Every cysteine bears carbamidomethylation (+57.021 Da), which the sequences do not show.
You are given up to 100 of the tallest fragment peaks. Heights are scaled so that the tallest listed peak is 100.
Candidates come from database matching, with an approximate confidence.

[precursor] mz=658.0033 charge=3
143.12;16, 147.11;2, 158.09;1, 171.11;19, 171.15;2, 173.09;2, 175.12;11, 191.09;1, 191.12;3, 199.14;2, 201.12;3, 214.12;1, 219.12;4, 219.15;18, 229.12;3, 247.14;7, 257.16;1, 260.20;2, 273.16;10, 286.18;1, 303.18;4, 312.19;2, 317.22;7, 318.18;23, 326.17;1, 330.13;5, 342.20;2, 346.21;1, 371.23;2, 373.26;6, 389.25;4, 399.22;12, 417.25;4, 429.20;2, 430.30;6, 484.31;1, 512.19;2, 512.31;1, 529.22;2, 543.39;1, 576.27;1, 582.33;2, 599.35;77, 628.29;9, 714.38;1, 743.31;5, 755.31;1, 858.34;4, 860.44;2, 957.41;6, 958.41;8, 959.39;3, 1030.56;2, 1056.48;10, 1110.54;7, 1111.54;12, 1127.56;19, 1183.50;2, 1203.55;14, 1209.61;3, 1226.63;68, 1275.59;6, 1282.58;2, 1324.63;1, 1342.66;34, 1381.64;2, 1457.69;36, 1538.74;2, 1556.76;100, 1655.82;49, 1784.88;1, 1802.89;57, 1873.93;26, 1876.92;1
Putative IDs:
* VAFVVDDVPCRDPEVVR [99%]
Theoretical neutral mass: 1970.9884 Da; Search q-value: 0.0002; Protein's organism: Streptomyces rimosus; Neutral mass: 1970.988 Da
Annotated peaks: a2+ at 143.12, y1-NH3+ at 158.09, b2+ at 171.11, y1+ at 175.12, y2-NH3+ at 257.16, b3+ at 318.18, int(PEV) at 326.17, int(VDD) at 330.13, int(FVV) at 346.21, y3+ at 373.26, a4+ at 389.25, b4+ at 417.25, int(VVDD) at 429.20, int(PCRD) at 529.22, y5-NH3+ at 582.33, y5+ at 599.35, y6+ at 714.38, y9-NH3+ at 1110.54, y9+ at 1127.56, y10-NH3+ at 1209.61, y10+ at 1226.63, y11-NH3+ at 1324.63, y13-NH3+ at 1538.74, y15-NH3+ at 1784.88

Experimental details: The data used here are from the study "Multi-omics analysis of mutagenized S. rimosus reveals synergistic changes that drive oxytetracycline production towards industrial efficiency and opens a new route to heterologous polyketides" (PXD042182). The sample is from Streptomyces rimosus subsp. rimosus. Proteolysis: trypsin. The instrument was Q Exactive HF. The software merged each recognised isotope cluster into one peak at charge 1.